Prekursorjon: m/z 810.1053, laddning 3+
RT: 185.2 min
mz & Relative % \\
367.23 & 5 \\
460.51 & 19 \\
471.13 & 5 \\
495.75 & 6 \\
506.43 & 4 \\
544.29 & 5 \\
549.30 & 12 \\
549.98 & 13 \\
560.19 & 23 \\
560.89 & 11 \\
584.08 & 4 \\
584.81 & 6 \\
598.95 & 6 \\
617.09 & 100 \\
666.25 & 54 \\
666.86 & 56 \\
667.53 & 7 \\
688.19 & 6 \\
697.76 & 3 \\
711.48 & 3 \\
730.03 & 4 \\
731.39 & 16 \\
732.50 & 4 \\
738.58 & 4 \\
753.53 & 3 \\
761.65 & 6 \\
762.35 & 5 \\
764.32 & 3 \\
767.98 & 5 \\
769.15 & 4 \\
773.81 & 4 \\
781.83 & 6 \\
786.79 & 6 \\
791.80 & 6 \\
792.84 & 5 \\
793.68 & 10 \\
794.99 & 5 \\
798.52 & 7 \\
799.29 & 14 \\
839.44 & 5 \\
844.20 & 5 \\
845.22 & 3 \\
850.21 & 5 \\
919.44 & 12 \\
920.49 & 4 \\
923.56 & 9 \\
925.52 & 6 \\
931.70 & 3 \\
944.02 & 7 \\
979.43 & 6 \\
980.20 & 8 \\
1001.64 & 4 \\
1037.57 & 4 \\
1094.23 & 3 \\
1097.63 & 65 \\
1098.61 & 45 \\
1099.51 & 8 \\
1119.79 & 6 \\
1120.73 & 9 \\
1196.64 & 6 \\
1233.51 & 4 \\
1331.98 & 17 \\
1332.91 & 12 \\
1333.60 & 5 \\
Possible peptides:
1. [TMT6plex]-YIDQGIAELVPGVLFLDEAH (fairly confident, 90%)
Chemical formula: C110[13C]4H175N24[15N]O33 | Calculated mass: 2427.2889 Da | Mass error: +2.1 ppm | Intensity explained: 54% | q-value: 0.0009 | Protein match: DNA helicase (PAPYR_892, A0ABQ8UX00) | Protein's organism: Paratrimastix pyriformis | Peptide ends: one end was not made by the enzyme | Stretches of unproven order: Y1-I2, D3-I6, A7-E8, P11-L14, F15-L16, D17-H20
Interpreted peaks:
460.51,b6²⁺
471.13,y4
506.43,b2
549.30,y10²⁺
598.95,y11²⁺
617.09,b9²⁺
666.86,b10²⁺
731.39,y6
919.44,b6
920.49,b6 M+1
925.52,y8-H2O
1097.63,y10
1098.61,y10 M+1
1119.79,b8
1196.64,y11
1331.98,b10
1332.91,b10 M+1

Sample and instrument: Sample: Paratrimastix pyriformis. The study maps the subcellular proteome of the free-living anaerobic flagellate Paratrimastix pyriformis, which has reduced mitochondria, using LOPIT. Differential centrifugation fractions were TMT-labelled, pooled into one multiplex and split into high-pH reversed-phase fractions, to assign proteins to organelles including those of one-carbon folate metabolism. Recorded for this sample: material: cells; tmt channels: differential centrifugation subcellular fractions (LOPIT). The protease used was trypsin. The measurements used Orbitrap Fusion as the mass spectrometer and CID for fragmentation. The fragment scans are low resolution (about ±0.5 m/z).